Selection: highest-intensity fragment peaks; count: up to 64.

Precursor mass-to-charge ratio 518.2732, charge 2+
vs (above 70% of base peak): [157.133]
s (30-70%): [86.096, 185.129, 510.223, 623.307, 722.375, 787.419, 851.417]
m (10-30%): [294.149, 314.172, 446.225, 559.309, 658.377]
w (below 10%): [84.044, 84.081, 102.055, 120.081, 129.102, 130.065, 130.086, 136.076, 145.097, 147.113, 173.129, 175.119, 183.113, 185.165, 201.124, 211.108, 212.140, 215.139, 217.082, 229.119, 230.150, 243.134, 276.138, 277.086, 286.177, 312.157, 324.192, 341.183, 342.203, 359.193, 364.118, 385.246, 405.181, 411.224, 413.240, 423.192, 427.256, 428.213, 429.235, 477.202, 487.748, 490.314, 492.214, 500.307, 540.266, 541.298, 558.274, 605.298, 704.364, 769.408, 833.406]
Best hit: ALEVLSEM[+15.9949]K
Reliability: 99%
Formula: C44H78N10O16S; Theoretical neutral mass: 1034.5318 Da; Explained intensity: 94%; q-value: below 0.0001; Protein match: PROP1-like PPR domain-containing protein (KIW84_074136, A0A9D4ZY80); Taxon: Pisum sativum
Peak labels: 84.04 = Imm-E-H2O, 84.08 = Imm-K-NH3, 86.10 = Imm-L/I, 102.06 = Imm-E, 129.10 = y(1)-H2O, 130.09 = y(1)-NH3, 147.11 = y(1), 157.13 = a(2), 173.13 = int LS-CO, 183.11 = int LS-H2O, 185.13 = b(2), 201.12 = int LS, 211.11 = int EV-H2O, 215.14 = int LE-CO, 217.08 = int SE, 229.12 = int EV, 230.15 = y(2)-CH4SO, 243.13 = int LE, 276.14 = y(2)-H2O, 277.09 = int EM[+15.9949], 286.18 = a(3), 294.15 = y(2), 312.16 = y(5)^2+, 314.17 = b(3), 324.19 = int LEV-H2O, 342.20 = int LEV, 359.19 = y(3)-CH4SO, 364.12 = int SEM[+15.9949], 385.25 = a(4), 405.18 = y(3)-H2O, 413.24 = b(4), 423.19 = y(3), 429.24 = int EVLS, 446.23 = y(4)-CH4SO, 477.20 = int LSEM[+15.9949], 492.21 = y(4)-H2O, 510.22 = y(4), 559.31 = y(5)-CH4SO, 605.30 = y(5)-H2O, 623.31 = y(5), 658.38 = y(6)-CH4SO, 704.36 = y(6)-H2O, 722.38 = y(6), 787.42 = y(7)-CH4SO, 833.41 = y(7)-H2O, 851.42 = y(7)

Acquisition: The sample comes from Lathyrus oleraceus. Experimental condition: material: chloroplast membrane fraction; extract: sucrose gradient membrane fraction, in-gel tryptic digest. Cleaved with trypsin. The mass spectrometer used for acquisition was Orbitrap Eclipse.